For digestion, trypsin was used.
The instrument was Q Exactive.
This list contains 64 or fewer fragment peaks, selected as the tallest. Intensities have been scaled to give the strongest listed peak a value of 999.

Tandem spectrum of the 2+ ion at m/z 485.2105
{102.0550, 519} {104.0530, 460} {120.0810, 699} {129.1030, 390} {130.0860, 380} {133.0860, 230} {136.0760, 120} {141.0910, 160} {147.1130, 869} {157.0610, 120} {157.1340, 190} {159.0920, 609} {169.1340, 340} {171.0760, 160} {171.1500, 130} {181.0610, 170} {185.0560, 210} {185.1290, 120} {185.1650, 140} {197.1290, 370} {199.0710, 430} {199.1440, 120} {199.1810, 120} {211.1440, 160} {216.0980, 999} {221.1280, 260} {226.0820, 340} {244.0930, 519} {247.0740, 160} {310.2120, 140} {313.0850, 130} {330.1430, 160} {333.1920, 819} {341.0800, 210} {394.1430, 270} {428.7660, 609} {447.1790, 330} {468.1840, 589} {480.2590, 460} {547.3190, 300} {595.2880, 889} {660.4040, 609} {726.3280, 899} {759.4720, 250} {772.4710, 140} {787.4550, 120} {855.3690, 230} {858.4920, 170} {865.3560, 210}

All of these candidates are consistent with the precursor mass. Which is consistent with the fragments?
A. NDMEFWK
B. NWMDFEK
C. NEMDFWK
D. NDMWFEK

C - NEMDFWK.

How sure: firm
Peak annotations:
E immonium 102.0550
M immonium 104.0530
F immonium 120.0810
y1-H2O 129.1030
y1-NH3 130.0860
y1 147.1130
W immonium 159.0920
a2 216.0980
b2-H2O 226.0820
b2 244.0930
internal MD 247.0740
y2 333.1920
internal MDF 394.1430
y3 480.2590
y4 595.2880
y5 726.3280
y6 855.3690